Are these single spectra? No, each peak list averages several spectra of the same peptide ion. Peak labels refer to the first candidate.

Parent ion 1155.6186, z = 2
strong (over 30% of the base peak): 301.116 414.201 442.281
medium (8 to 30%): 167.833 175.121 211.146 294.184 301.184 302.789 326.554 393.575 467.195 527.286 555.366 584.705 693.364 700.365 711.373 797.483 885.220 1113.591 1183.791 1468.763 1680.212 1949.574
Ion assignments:
175.12  y(1) +R
442.28  y(4) +PVA
555.37  y(5) +L
797.48  y(7) +EL
1113.59  y(10) +SND
1468.76  y(13) +QNL
301.12  b(2) +[+43.0058]-QE
414.20  b(3) +L
527.29  b(4) +L
711.37  b(6)-18
211.15  internal LP
Top candidate: [+43.0058]-QELLTTLQNLSNDELLPVAR
Reliability: fairly high
Not ruled out: nothing close
Modified residues: carbamylation on the N-terminus
Chemical formula: C99H168N28O35
Bond coverage: 9 of 19
Stretches of unproven order: Q1-E2, T5-L7, Q8-L10, S11-D13, E14-L15, P17-A19

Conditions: Source species: Escherichia coli. Fragmentation type: HCD.